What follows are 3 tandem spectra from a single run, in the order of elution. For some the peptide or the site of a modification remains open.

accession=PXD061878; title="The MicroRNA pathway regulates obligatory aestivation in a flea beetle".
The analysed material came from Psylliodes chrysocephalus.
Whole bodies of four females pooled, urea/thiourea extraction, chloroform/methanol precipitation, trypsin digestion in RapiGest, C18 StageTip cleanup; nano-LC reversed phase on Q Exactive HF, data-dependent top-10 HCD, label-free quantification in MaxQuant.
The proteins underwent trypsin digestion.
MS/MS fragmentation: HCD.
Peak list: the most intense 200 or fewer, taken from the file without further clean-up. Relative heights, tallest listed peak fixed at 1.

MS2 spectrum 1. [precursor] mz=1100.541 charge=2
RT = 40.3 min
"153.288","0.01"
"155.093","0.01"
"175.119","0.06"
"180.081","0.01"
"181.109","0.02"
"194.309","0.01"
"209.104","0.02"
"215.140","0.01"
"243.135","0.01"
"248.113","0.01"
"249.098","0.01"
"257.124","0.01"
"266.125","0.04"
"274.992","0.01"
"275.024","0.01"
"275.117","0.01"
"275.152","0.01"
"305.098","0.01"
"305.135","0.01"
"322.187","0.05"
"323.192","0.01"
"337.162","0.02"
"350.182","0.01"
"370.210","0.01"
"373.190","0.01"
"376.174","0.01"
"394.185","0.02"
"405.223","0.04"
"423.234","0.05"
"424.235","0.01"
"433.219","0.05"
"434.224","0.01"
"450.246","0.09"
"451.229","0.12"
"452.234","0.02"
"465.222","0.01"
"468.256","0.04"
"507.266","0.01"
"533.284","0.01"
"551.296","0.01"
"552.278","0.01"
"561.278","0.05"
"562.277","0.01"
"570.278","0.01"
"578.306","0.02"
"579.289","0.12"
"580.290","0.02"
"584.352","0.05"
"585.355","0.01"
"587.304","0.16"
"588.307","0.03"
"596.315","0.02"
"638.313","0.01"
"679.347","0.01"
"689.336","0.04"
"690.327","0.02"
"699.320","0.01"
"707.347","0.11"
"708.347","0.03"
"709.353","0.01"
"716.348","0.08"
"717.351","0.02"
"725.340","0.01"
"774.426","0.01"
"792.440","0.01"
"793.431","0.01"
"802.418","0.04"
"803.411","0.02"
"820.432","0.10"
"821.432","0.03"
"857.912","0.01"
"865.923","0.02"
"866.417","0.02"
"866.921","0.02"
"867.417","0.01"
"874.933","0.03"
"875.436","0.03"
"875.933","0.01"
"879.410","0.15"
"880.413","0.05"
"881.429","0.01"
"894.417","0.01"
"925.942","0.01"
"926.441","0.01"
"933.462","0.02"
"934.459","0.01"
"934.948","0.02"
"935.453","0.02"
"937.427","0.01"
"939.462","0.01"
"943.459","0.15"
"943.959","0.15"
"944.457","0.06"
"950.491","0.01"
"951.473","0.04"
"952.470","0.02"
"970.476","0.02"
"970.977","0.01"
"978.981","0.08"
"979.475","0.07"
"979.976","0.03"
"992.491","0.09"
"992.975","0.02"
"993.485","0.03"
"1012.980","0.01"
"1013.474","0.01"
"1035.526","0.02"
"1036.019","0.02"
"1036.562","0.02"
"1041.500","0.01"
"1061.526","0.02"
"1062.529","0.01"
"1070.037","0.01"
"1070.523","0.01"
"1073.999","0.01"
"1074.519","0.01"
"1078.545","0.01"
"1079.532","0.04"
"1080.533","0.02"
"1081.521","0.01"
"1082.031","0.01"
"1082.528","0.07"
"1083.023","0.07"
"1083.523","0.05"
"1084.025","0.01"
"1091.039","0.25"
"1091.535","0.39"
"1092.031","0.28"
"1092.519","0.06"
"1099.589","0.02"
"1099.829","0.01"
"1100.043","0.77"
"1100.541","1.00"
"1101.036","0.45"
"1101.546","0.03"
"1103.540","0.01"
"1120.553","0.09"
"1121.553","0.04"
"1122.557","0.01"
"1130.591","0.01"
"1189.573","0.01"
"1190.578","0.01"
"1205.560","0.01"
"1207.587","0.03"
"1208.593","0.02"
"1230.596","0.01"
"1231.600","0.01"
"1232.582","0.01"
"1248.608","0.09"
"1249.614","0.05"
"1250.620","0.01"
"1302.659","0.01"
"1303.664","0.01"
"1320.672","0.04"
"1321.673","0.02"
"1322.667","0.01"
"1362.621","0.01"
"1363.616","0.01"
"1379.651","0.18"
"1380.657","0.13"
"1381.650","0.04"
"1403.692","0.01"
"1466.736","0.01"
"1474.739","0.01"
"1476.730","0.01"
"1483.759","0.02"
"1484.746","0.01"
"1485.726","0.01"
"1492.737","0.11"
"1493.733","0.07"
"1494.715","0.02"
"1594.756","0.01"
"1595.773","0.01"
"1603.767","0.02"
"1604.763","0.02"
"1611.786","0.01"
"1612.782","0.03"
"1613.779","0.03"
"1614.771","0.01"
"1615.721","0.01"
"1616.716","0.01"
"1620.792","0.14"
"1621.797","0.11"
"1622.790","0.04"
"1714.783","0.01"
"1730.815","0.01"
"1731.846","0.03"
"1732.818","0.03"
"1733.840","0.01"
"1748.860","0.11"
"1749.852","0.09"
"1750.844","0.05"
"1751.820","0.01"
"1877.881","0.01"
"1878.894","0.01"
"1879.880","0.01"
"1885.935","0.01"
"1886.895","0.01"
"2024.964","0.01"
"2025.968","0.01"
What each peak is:
parent(2+)+i: 1100.541
parent(2+): 1100.043
parent(2+)+2i: 1101.036
parent-NH3(2+): 1091.535
parent-NH3(2+)+i: 1092.031
parent-H2O(2+): 1091.039
y10: 1379.651
y4: 587.304
y14(2+): 943.459
y14(2+)+i: 943.959
y6: 879.410
y12: 1620.792
y10+i: 1380.657
b4: 451.229
b5: 579.289
b6: 707.347
y13: 1748.860
y12+i: 1621.797
y11: 1492.737
b7: 820.432
y3: 450.246
y13+i: 1749.852
y9: 1248.608
y7: 992.491
y8: 1120.553
y15(2+): 978.981
y5: 716.348
y15(2+)+i: 979.475
y11+i: 1493.733
y14(2+)+2i: 944.457
y1: 175.119
y2: 322.187
a4: 423.234
b4-H2O: 433.219
y9+i: 1249.614
b5-H2O: 561.278
y6+i: 880.413
y13+2i: 1750.844
HQ internal: 266.125
b6-H2O: 689.336
b8: 951.473
b11: 1320.672
b9: 1079.532
y8+i: 1121.553
y10+2i: 1381.650
y12+2i: 1622.790
b7-H2O: 802.418
b13: 1612.782
y4+i: 588.307
b6+i: 708.347
parent(2+)+3i: 1101.546
b7+i: 821.432
y13(2+): 874.933
y13(2+)+i: 875.436
b10: 1207.587
y15(2+)+2i: 979.976
b14-NH3: 1732.818
b13+i: 1613.779
b10+i: 1208.593
y12-NH3: 1603.767
y10(2+): 690.327
b14-H2O(2+)+i: 866.921
y14-NH3(2+)+i: 935.453
y16(2+): 1035.526
b14-H2O(2+): 866.417
b5+i: 580.290
b11+i: 1321.673
b9-H2O: 1061.526
b7-NH3: 803.411
y14-NH3(2+): 934.948
y5+i: 717.351
y16(2+)+i: 1036.019
b4+i: 452.234
y13-H2O(2+): 865.923
b8+i: 952.470
b9+i: 1080.533
b8-H2O: 933.462
AH internal: 209.104
AHQ internal: 337.162
AH-CO internal: 181.109
y12-NH3+i: 1604.763
HQQ internal: 394.185
b8-H2O+i: 934.459
a7: 792.440
b10-H2O: 1189.573
y10-NH3: 1362.621
b5-H2O+i: 562.277
y9+2i: 1250.620
AHQQ internal: 465.222
b16: 2024.964
b6+2i: 709.353
b16+i: 2025.968
y9-H2O+i: 1231.600
b13+2i: 1614.771
b2: 243.135
b9-H2O+i: 1062.529
b10-H2O+i: 1190.578
a5: 551.296
HQQI internal: 507.266
b11-H2O: 1302.659
a2: 215.140
QQ internal: 257.124
y13(2+)+2i: 875.933
b13-H2O: 1594.756
a4+i: 424.235
QIM internal: 373.190
b14-H2O(2+)+2i: 867.417
b11-H2O+i: 1303.664
b16(2+): 1012.980
y11-H2O: 1474.739
b4-H2O+i: 434.224
b15: 1877.881
y2+i: 323.192
y8+2i: 1122.557
b15+i: 1878.894
y9-H2O: 1230.596
b11+2i: 1322.667
y4-NH3: 570.278
QQI internal: 370.210
y10-NH3+i: 1363.616
y5-NH3: 699.320
b16(2+)+i: 1013.474
Sequences that fit:
1. ELAHQQIMQQIYEHQFR picked at isotope +1, near certain

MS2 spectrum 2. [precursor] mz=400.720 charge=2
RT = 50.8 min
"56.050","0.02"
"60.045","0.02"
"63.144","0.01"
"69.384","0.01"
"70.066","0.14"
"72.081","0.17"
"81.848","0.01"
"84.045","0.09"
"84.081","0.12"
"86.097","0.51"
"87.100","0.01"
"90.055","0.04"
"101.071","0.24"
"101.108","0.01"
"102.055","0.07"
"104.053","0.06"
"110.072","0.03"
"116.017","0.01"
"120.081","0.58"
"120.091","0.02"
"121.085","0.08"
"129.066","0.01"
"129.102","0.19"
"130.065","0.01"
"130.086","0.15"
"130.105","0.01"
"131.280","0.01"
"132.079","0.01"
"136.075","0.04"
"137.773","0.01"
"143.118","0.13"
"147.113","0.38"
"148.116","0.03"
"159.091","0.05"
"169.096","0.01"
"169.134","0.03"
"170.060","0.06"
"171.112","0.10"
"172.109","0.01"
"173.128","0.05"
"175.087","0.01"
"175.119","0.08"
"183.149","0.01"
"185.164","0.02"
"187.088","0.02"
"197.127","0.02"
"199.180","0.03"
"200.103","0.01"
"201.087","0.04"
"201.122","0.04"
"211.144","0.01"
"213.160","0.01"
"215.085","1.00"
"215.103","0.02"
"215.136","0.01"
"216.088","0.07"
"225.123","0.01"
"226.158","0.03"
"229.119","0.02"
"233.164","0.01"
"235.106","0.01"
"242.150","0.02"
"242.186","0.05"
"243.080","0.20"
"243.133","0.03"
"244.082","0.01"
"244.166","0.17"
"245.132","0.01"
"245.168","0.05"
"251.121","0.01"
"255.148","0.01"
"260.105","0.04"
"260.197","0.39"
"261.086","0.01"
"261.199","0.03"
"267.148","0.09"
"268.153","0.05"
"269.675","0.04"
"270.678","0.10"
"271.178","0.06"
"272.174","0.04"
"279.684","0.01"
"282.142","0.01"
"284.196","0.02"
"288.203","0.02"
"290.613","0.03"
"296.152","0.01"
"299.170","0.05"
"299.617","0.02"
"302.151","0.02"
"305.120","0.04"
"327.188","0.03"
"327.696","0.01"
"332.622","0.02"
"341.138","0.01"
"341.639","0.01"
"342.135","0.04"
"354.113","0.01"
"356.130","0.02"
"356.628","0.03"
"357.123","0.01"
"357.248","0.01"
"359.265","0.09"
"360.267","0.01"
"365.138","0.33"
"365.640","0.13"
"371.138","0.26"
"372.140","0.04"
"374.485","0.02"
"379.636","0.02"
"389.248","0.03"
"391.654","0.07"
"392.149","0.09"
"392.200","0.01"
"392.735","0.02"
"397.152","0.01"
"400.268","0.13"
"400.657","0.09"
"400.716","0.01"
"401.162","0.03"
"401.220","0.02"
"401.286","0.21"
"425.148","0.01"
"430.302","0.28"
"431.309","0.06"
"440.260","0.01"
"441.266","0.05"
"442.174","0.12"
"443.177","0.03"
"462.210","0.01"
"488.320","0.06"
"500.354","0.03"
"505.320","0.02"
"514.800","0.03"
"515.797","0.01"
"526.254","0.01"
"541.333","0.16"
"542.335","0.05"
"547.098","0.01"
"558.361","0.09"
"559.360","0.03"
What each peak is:
a2: 215.085
immonium L/I: 86.097
y2: 260.197
y1: 147.113
y4: 430.302
b3: 371.138
immonium Q: 101.071
b2: 243.080
y1-H2O: 129.102
immonium V: 72.081
y5-NH3: 541.333
y1-NH3: 130.086
AV-CO internal: 143.118
immonium K-NH3: 84.081
b4: 442.174
AV internal: 171.112
immonium Q-NH3: 84.045
y3: 359.265
y5: 558.361
a2+i: 216.088
y4+i: 431.309
y5-NH3+i: 542.335
VQA internal: 299.170
y2-H2O: 242.186
b3+i: 372.140
y1+i: 148.116
y5+i: 559.360
b4+i: 443.177
y2+i: 261.199
VL-CO internal: 185.164
AVL internal: 284.196
y5(2+): 279.684
immonium L/I+i: 87.100
QA internal: 200.103
b4-NH3: 425.148
QA-CO internal: 172.109
a1: 116.017
y3+i: 360.267
y1-H2O+i: 130.105
b2+i: 244.082
VL internal: 213.160
immonium K: 101.108
b3-NH3: 354.113
Sequences that fit:
1. C(+39.99)VQAVLK, likely

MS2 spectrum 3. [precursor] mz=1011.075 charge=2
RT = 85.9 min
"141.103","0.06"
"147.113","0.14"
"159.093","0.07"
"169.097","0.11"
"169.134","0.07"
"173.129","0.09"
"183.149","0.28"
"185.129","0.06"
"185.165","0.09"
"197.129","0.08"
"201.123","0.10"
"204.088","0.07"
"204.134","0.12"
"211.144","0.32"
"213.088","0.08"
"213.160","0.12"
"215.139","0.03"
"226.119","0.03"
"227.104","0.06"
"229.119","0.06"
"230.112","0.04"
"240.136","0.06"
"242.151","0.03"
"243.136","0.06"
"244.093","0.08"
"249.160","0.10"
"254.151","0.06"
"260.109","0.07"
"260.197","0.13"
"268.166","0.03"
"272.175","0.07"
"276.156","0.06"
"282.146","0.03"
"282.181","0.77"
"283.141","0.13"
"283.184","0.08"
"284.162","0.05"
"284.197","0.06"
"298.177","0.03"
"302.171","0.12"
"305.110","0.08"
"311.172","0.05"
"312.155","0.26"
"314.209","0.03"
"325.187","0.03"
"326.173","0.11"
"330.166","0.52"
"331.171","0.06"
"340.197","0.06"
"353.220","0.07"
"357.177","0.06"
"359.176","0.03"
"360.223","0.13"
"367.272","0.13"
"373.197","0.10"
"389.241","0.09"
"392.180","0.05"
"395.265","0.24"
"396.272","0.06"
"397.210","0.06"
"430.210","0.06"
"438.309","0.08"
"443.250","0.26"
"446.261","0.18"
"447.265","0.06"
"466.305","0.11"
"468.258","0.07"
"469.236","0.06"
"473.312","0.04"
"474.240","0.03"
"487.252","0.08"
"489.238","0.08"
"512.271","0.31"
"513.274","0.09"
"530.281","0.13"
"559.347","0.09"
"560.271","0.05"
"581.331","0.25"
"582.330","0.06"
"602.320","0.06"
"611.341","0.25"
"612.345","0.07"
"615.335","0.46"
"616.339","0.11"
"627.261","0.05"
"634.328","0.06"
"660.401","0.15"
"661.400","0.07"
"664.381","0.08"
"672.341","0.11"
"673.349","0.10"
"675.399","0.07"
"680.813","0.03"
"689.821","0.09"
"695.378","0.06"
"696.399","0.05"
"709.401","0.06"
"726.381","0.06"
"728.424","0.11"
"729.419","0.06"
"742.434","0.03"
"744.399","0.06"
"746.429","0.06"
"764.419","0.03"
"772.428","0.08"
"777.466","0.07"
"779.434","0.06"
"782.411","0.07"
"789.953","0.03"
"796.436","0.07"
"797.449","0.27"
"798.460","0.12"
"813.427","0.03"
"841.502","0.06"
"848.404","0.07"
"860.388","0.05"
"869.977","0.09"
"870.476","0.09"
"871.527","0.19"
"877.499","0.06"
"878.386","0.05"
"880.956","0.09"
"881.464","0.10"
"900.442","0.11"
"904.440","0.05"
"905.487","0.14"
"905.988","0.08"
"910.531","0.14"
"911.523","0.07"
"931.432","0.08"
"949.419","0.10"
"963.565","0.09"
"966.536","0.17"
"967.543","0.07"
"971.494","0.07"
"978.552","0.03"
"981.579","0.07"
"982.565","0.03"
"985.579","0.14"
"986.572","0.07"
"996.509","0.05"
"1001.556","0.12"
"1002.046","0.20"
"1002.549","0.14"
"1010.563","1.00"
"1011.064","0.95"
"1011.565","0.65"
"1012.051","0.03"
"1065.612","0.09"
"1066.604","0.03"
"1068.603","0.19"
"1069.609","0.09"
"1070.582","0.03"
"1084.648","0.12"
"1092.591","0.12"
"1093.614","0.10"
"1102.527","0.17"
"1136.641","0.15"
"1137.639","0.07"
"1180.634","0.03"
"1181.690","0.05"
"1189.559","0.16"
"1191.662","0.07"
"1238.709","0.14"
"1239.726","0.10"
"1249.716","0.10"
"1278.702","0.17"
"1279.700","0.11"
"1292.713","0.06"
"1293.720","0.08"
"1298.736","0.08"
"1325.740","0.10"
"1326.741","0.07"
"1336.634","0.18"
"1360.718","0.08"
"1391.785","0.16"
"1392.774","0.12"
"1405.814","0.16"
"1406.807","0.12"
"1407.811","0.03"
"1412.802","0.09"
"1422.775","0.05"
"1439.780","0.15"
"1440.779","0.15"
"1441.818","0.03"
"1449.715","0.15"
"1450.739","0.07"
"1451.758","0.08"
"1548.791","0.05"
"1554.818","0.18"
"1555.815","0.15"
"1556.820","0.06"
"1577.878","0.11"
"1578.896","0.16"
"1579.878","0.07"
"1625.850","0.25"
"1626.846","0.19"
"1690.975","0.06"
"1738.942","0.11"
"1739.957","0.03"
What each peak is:
y5: 581.331
y10: 966.536
y12: 1136.641
b2: 213.160
y13: 1249.716
a2: 185.165
y11: 1065.612
y14: 1412.802
b7: 772.428
y10+i: 967.543
y8: 796.436
y4: 468.258
y12+i: 1137.639
b3: 284.197
y3: 340.197
y2-H2O: 185.129
y5+i: 582.330
y7: 709.401
b15-H2O: 1422.775
Sequences that fit:
1. IVAPDLYIAVGISGAIQHLA, very likely